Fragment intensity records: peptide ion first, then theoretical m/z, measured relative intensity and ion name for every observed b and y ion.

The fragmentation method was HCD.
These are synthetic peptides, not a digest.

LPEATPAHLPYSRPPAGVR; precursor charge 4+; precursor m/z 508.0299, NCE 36
175.119	7	y1
211.144	2	b2
298.679	1	y6²⁺
367.205	3	y10³⁺
409.214	4	b8²⁺
420.246	4	y8²⁺
450.586	3	y12³⁺
474.265	1	y13³⁺
499.299	1	y5
501.778	6	y9²⁺
506.616	7	y14³⁺
512.271	1	b5
540.299	2	y15³⁺
550.304	100	y10²⁺
596.352	11	y6
606.846	18	y11²⁺
675.375	8	y12²⁺
680.361	3	b7
710.894	5	y13²⁺
759.420	20	y14²⁺
809.944	2	y15²⁺
845.463	4	y16²⁺
909.984	2	y17²⁺

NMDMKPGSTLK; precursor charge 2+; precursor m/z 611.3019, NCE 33
147.113	40	y1
246.091	38	b2
260.197	8	y2
361.118	36	b3
361.245	3	y3
365.727	4	y7²⁺
431.247	6	y8²⁺
448.277	3	y4
488.760	13	y9²⁺
492.158	5	b4
505.298	4	y5
554.280	22	y10²⁺
602.351	100	y6
717.306	2	b6
730.446	19	y7
861.486	23	y8
962.407	6	b9
976.513	43	y9
1075.491	6	b10
1107.554	2	y10

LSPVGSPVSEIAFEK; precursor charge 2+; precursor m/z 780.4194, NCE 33
147.113	9	y1
201.123	8	b2
276.155	9	y2
298.176	3	b3
397.245	3	b4
423.224	16	y3
454.266	4	b5
494.261	25	y4
510.274	9	y9²⁺
541.298	4	b6
553.790	2	y10²⁺
607.345	14	y5
680.361	54	y13²⁺
723.877	6	y14²⁺
736.388	7	y6
823.420	21	y7
922.488	8	y8
1019.541	97	y9
1106.573	20	y10
1163.594	100	y11
1262.663	19	y12
1359.715	10	y13

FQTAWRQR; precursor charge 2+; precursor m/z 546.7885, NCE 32
175.119	77	y1
276.134	100	b2
303.178	30	y2
323.183	5	y4²⁺
358.701	13	y5²⁺
377.182	20	b3
409.225	25	y6²⁺
448.219	3	b4
459.279	7	y3
473.254	42	y7²⁺
645.358	10	y4
716.395	13	y5
790.399	25	b6
817.443	47	y6
918.458	28	b7

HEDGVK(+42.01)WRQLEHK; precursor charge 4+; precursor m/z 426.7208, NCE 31
147.113	20	y1
267.109	40	b2
284.172	26	y2
332.851	1	y7³⁺
382.136	18	b3
389.552	2	y8³⁺
405.733	8	y6²⁺
413.214	4	y3
439.157	100	b4
498.772	63	y7²⁺
525.759	5	b8²⁺
538.226	33	b5
583.825	86	y8²⁺
589.789	2	b9²⁺
633.359	2	y9²⁺
710.852	1	b11²⁺
810.458	2	y6

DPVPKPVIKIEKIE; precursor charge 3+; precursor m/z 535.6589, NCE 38
148.060	34	y1
213.087	98	b2
261.145	20	y2
312.155	25	b3
317.682	2	b6²⁺
380.234	8	y6²⁺
389.239	24	y3
409.208	2	b4
436.776	7	y7²⁺
486.310	3	y8²⁺
518.282	18	y4
534.837	100	y9²⁺
598.884	20	y10²⁺
631.366	23	y5
647.411	31	y11²⁺
672.916	2	b12²⁺
696.945	5	y12²⁺
733.424	7	b7
759.461	32	y6
846.508	3	b8
872.545	19	y7
971.614	6	y8
1068.666	77	y9
1196.761	2	y10

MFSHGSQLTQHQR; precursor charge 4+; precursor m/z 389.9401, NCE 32
175.119	42	y1
220.622	27	y3²⁺
284.651	2	y4²⁺
303.178	53	y2
335.175	15	y5²⁺
391.717	6	y6²⁺
397.871	32	y10³⁺
426.881	14	y11³⁺
440.236	100	y3
455.746	3	y7²⁺
475.904	9	y12³⁺
499.262	4	y8²⁺
527.773	27	y9²⁺
568.295	64	y4
596.302	16	y10²⁺
639.819	2	y11²⁺
647.261	2	b6
669.343	74	y5
782.427	21	y6
910.485	3	y7
997.517	3	y8
1054.539	8	y9